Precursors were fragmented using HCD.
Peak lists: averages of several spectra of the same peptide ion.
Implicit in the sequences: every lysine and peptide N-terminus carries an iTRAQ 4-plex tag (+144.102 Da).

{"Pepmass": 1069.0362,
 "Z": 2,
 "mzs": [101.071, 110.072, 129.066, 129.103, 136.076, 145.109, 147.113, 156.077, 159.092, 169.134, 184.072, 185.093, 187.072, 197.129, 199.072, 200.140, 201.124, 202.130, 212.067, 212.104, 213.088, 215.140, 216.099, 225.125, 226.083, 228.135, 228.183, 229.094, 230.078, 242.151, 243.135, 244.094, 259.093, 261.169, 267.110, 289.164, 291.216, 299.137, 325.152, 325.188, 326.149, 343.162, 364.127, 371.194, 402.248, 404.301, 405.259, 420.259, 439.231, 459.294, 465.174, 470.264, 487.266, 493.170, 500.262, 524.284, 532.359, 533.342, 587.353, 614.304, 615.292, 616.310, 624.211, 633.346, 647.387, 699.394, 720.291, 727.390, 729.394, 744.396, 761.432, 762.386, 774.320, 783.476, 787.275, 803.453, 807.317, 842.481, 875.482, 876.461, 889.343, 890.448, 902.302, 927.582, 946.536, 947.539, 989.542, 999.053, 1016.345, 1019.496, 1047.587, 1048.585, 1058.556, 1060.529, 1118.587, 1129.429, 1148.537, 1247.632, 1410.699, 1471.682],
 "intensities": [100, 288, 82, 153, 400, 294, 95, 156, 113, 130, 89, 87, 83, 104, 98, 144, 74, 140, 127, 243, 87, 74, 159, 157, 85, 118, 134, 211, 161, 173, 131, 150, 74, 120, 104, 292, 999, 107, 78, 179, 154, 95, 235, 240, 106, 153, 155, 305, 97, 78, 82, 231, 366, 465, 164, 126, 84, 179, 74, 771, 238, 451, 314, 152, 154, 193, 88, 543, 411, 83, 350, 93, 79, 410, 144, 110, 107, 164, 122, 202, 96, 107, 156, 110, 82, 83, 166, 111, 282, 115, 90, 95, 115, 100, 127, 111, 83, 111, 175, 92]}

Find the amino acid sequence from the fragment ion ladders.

Precursor record: m/z 1069.0362 | charge 2+ | neutral mass 2136.058 Da.

y fragments, read from the C-terminus, starting with one water and one proton (19.018):
y1 291.216: +272.198 = K(+144.10)
y2 420.259: +129.043 = E
y3 533.342: +113.083 = L/I
y4 647.387: +114.045 = N
y5 761.432: +114.045 = N
y6 876.461: +115.029 = D
y7 989.542: +113.081 = L/I
y8 1118.587: +129.045 = E
y9 1247.632: +129.045 = E
y10 1410.699: +163.067 = Y
Difference between MH+ and the last y ion: 726.37 = residues left unassigned

b ions: N-terminus first, starting mass one proton (1.007):
b1 202.130: +201.123 = G with the terminal +144.10
b2 289.164: +87.034 = S
b4 500.262: +211.098 = tentatively N + P, order unknown
b5 614.304: +114.042 = N
b6 727.390: +113.086 = L/I
b7 890.448: +163.058 = Y
b8 1019.496: +129.048 = E
b9 1148.537: +129.041 = E

These steps get as far as GS[211.098]NLYEELDNNLEK, leaving the gaps open. Read L as L or I.

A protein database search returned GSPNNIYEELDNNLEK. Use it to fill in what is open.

Gap 211.098 -> PN (211.096)
Calculated mass 2136.058 Da; observed 2136.058 Da.

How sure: very strong, 99%
Peak assignments: 136.076 Imm-Y, 145.109 whole tag, 202.130 b1, 261.169 a2, 289.164 b2, 291.216 y1, 299.137 int. SPN, 326.149 int. PNN, 343.162 int. LDN, 402.248 y2-18, 420.259 y2, 439.231 int. PNNI, 500.262 b4, 533.342 y3, 614.304 b5, 647.387 y4, 699.394 a6, 727.390 b6, 744.396 y5-17, 761.432 y5, 762.386 y11^2, 876.461 y6, 890.448 b7, 989.542 y7, 1019.496 b8, 1060.529 parent-17^2, 1118.587 y8, 1148.537 b9, 1247.632 y9, 1410.699 y10